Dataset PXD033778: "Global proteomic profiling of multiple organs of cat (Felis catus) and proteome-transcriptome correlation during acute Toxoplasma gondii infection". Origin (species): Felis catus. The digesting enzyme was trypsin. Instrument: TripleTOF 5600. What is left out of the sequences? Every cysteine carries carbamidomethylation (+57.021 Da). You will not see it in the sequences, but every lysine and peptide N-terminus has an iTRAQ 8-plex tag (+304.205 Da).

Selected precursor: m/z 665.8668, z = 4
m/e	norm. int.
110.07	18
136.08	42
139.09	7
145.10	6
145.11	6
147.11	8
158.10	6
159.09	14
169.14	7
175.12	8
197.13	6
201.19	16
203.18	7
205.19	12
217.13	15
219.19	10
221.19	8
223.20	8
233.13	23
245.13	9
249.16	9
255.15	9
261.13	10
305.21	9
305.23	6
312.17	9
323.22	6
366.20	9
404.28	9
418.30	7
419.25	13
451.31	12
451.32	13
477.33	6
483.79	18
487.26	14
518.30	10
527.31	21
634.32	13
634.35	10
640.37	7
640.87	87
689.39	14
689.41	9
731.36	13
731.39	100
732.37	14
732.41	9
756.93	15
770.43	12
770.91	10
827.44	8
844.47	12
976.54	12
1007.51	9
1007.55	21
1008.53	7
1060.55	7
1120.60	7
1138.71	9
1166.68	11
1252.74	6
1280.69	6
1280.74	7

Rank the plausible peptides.
NKDSINPYIYLPFGTGPR
Chance of being right: 0.99

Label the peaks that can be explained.
y7+ = 731.39, b6++ = 640.87, imm. Y = 136.08, y9+ = 1007.55, b4++ = 527.31, b3++ = 483.79, internal-PF-CO = 217.13, y5+ = 487.26, b1+ = 419.25, y6+ = 634.32, y8+ = 844.47, b5+ = 1166.68, b4-H2O++ = 518.30, internal-PF = 245.13, y2-NH3+ = 255.15, y3-NH3+ = 312.17, b7++ = 689.41, y7++ = 366.20, y8-NH3+ = 827.44, y1+ = 175.12, b6+ = 1280.74, y10+ = 1120.60, y1-NH3+ = 158.10, a6+ = 1252.74

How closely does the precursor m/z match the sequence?
Against the calculated m/z of 665.8719, the error is -7.6 ppm.

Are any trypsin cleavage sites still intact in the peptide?
No cut occurred after K2, so the count is 1.

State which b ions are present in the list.
b1, b3, b4, b5, b6 and b7.